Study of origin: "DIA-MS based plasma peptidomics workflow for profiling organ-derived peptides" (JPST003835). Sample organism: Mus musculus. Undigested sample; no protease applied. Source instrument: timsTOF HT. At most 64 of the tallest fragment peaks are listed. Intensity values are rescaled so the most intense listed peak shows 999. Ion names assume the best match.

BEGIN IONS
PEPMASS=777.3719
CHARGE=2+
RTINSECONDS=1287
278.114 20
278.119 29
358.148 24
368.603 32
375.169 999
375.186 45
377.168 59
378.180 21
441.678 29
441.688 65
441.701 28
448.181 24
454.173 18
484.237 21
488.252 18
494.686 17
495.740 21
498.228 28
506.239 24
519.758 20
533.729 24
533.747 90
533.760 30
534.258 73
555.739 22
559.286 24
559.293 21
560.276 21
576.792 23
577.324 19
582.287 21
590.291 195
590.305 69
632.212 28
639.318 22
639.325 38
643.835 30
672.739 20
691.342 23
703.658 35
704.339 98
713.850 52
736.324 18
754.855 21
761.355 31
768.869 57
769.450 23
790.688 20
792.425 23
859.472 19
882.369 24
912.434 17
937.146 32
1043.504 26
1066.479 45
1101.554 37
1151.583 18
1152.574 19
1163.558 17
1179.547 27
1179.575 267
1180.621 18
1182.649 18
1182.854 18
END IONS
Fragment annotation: y2 +MQ = 278.119, y3 +P = 375.169, y4 +I = 488.252, y5 +A = 559.293, y10 = 1101.554, b8 = 882.369, b8²⁺ = 441.688, b9²⁺ +I = 498.228, b10 +A = 1066.479, b10²⁺ = 533.747, b11 +I = 1179.575, b11²⁺ = 590.291, b13²⁺ +PM = 704.339, y3-NH3 = 358.148, a11 = 1151.583, precursor-NH3²⁺ = 768.869
Peptide: HGEESRADIAIPMQ
How sure: confident
Chemical formula: C64H104N20O23S
Calculated mass: 1552.7304 Da
Matched intensity: 61%
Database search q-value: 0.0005
Measured neutral mass: 1552.729 Da
Stretches of unproven order: H1-E4, S5-D8